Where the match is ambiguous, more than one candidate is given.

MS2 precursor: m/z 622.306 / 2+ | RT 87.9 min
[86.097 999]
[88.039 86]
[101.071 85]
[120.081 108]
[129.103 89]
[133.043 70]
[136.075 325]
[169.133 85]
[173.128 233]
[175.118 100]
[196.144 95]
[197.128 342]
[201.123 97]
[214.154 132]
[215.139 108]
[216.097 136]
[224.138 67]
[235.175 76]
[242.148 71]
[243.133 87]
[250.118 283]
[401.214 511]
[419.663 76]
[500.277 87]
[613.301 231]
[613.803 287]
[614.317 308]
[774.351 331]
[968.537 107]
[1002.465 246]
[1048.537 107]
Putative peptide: QLDLC[Carbamidomethyl]NVPER (99%)
Elemental formula: C51H86N16O18S | Intensity explained: 68% | Backbone bonds with an ion: 6 of 9 | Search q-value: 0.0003 | Neutral mass: 1242.597 Da | Residues the ladder does not order: Q1-L2, D3-L4, P8-E9
Ions assigned: imm. L/I (86.097), imm. D (88.039), a1 (101.071), imm. C(cam) (133.043), int VP-CO (169.133), y1 (175.118), int VP (197.128), a2 (214.154), b2-H2O (224.138), b2 (242.148), y3 (401.214), y4 (500.277), parent-H2O 2+ (613.301), parent-NH3 2+ (613.803), y5 (614.317), y6 (774.351), y8 (1002.465)

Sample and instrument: Sample conditions: organism: Thalassiosira pseudonana; strain: CCMP1335; material: whole cells; treatment: zinc added (no cobalt); time: log phase; medium: EDTA-buffered trace metal seawater medium. Digestion protease: trypsin. Mass spectrometer: Q Exactive.